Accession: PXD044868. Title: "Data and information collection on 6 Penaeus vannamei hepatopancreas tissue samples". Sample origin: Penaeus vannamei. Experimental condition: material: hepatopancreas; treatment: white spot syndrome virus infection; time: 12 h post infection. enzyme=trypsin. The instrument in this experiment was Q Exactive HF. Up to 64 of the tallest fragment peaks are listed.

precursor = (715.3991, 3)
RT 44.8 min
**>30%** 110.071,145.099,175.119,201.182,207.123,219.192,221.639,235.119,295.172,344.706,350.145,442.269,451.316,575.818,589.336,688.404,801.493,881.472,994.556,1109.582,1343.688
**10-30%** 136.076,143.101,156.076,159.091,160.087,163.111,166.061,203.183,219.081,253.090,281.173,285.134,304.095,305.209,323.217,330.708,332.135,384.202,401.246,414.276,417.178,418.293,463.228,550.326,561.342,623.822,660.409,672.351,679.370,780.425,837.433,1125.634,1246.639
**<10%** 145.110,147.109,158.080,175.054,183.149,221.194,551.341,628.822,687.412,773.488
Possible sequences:
  [iTRAQ8plex]-HFVLPHDITTEYLVR, firm
Modified residues: an iTRAQ 8-plex tag on the N-terminus | Precursor mass error: +1.0 ppm | Intensity explained: 70% | Backbone bonds with an ion: 12 of 14 | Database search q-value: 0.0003 | From protein: Carboxylic ester hydrolase (C7M84_010427, A0A3R7M2P7) | Species: Penaeus vannamei | Neutral mass: 2143.175 Da | Order taken from the database: Y12-V14
Peak identities:
y1: 175.119
y4: 550.326
y5: 679.370
y6: 780.425
y7: 881.472
y8: 994.556
y9: 1109.582
y10: 1246.639
y10++: 623.822
y11: 1343.688
y11++: 672.351
b1: 442.269
b1++: 221.639
b2: 589.336
b2++: 295.172
b3: 688.404
b3++: 344.706
b4: 801.493
b4++: 401.246
b7++: 575.818
a1: 414.276
a2: 561.342
a3: 660.409
internal-PH-CO: 207.123
internal-PH: 235.119
internal-PHD: 350.145
internal-LPHD: 463.228
imm(H): 110.071
imm(Y): 136.076
whole tag: 305.209